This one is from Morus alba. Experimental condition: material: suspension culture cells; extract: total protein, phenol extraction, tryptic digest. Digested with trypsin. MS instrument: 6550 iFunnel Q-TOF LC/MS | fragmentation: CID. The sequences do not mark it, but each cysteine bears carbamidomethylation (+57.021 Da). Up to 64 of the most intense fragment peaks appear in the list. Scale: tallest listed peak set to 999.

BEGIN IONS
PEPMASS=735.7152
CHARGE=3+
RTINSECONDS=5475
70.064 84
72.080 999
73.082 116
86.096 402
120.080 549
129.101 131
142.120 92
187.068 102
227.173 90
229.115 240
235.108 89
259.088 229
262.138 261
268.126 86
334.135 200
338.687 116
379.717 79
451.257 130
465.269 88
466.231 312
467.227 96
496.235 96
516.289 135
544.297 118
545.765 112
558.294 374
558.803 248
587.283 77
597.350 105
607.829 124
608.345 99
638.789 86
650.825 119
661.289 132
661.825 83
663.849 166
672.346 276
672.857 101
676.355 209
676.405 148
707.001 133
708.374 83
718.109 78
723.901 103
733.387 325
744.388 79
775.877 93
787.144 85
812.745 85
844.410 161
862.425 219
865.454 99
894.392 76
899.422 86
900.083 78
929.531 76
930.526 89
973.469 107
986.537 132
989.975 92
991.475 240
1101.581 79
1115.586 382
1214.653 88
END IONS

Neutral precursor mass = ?
M = (m/z − 1.00728) × 3 = 2204.124 Da.

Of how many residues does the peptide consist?
Length: 20 residues.

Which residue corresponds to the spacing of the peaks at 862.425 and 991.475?
The gap comes to 129.050. The residue that fits is glutamate (E), residue mass 129.043.

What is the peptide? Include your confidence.
LLAHFSLFGEVEEGPLGFDK - 0.99

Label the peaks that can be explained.
y2 262.138, y4 466.231, y6 676.355, y6^2 338.687, y7 733.387, y8 862.425, y9 991.475, y9^2 496.235, y10^2 545.765, y18^2 989.975, b2 227.173, b8 929.531, b8^2 465.269, b9 986.537, b10 1115.586, b10^2 558.294, b11 1214.653, b11^2 607.829, b12^2 672.346, y1-H2O 129.101, y8-H2O 844.410, y9-H2O 973.469, int EV 229.115, int FS 235.108, immonium P 70.064, immonium V 72.080, immonium L/I 86.096, immonium F 120.080, immonium V M+1 73.082, b8 M+1 930.526